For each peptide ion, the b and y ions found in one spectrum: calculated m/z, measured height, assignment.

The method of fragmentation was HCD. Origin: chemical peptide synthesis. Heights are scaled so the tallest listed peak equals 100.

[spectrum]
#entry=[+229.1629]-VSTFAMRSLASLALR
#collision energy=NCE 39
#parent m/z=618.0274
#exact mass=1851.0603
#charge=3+
MZ	Relative intensity	label
175.119	100.0	y1
288.203	5.0	y2
329.239	21.0	b1
359.240	8.0	y3
416.271	5.0	b2
472.324	7.0	y4
493.809	2.0	y9^2
511.786	22.0	b7^2
517.318	18.0	b3
555.302	5.0	b8^2
559.356	24.0	y5
594.848	5.0	y11^2
611.844	7.0	b9^2
630.393	36.0	y6
647.363	11.0	b10^2
664.387	28.0	b4
668.382	5.0	y12^2
690.879	49.0	b11^2
718.906	5.0	y13^2
735.424	39.0	b5
743.477	17.0	y7
747.421	50.0	b12^2
762.422	30.0	y14^2
782.940	66.0	b13^2
830.509	38.0	y8
839.482	24.0	b14^2
866.464	9.0	b6

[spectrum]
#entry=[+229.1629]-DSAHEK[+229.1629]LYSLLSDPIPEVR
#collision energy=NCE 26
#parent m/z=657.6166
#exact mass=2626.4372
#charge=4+
MZ	Relative intensity	label
175.119	14.0	y1
250.645	9.0	y4^2
274.187	18.0	y2
320.666	8.0	b4^2
345.197	5.0	b1
355.713	11.0	y6^2
376.213	20.0	b6^3
385.188	7.0	b5^2
403.230	2.0	y3
413.908	30.0	b7^3
468.263	27.0	b8^3
497.273	38.0	b9^3
500.283	80.0	y4
503.266	7.0	b3
534.968	20.0	b10^3
563.816	9.0	b6^2
572.663	13.0	b11^3
601.673	7.0	b12^3
613.367	8.0	y5
620.359	15.0	b7^2
640.016	40.0	b13^3
672.367	7.0	b14^3
701.890	18.0	b8^2
710.420	100.0	y6
742.412	3.0	b16^3
745.406	21.0	b9^2
751.417	7.0	y13^2
801.948	24.0	b10^2
818.449	4.0	b18^3
825.446	21.0	y7
858.490	13.0	b11^2
902.006	6.0	b12^2
912.479	32.0	y8
959.520	44.0	b13^2
1025.563	9.0	y9
1225.679	4.0	y11

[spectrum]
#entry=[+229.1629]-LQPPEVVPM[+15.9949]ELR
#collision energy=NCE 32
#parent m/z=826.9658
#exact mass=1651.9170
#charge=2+
MZ	Relative intensity	label
175.119	9.6	y1
288.203	19.2	y2
343.254	46.1	b1
417.246	1.9	y3
471.313	100.0	b2
543.287	1.9	y9^2
568.366	3.8	b3
591.813	7.7	y10^2
661.334	5.8	y5
760.402	3.8	y6
794.461	21.2	b5
859.471	3.8	y7
893.529	11.5	b6
992.598	21.2	b7
1085.566	5.8	y9
1182.619	30.8	y10
1310.677	5.8	y11

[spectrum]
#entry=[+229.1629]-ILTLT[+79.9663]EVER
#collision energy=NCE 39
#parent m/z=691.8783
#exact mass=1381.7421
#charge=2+
MZ	Relative intensity	label
175.119	100.0	y1
304.162	12.0	y2
343.254	75.0	b1
403.230	39.0	y3
456.338	41.0	b2
532.273	18.0	y4
557.386	32.0	b3
670.470	12.0	b4

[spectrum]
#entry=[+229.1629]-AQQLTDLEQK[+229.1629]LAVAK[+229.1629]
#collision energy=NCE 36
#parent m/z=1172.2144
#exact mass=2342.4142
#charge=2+
MZ	Relative intensity	label
301.207	31.0	b1
376.276	82.0	y1
429.266	43.0	b2
447.313	70.0	y2
546.381	34.0	y3
557.324	64.0	b3
608.413	7.0	y7^2
617.418	37.0	y4
670.409	47.0	b4
729.476	60.0	y9^2
730.502	27.0	y5
771.456	25.0	b5
807.467	29.0	b10^2
837.514	8.0	y11^2
864.009	36.0	b11^2
886.483	100.0	b6
894.056	7.0	y12^2
899.527	67.0	b12^2
949.062	40.0	b13^2
958.085	11.0	y13^2
984.580	22.0	b14^2
999.567	24.0	b7
1022.114	17.0	y14^2
1087.760	21.0	y6
1128.610	45.0	b8
1215.819	28.0	y7
1256.668	16.0	b9
1344.861	17.0	y8
1457.946	35.0	y9
1572.973	18.0	y10
1613.926	19.0	b10
1674.020	16.0	y11
1727.010	13.0	b11
1798.047	8.0	b12

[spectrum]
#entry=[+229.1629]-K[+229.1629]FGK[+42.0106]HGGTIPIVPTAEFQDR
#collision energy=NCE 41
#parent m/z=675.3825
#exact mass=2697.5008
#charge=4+
MZ	Relative intensity	label
175.119	77.0	y1
290.146	8.0	y2
366.899	20.0	b5^3
385.906	22.0	b6^3
396.263	2.0	b3^2
404.913	36.0	b7^3
418.204	11.0	y3
438.596	25.0	b8^3
476.291	4.0	b9^3
481.315	31.0	b4^2
482.230	15.0	y8^2
549.845	54.0	b5^2
565.273	43.0	y4
578.356	38.0	b6^2
579.359	13.0	b12^3
587.428	9.0	b1
606.866	67.0	b7^2
657.390	93.0	b8^2
694.315	18.0	y5
713.932	50.0	b9^2
734.497	3.0	b2
762.459	4.0	b10^2
765.353	47.0	y6
791.518	4.0	b3
819.001	5.0	b11^2
866.400	45.0	y7
961.624	13.0	b4
963.453	100.0	y8
1062.521	6.0	y9
1098.682	2.0	b5
1272.658	4.0	y11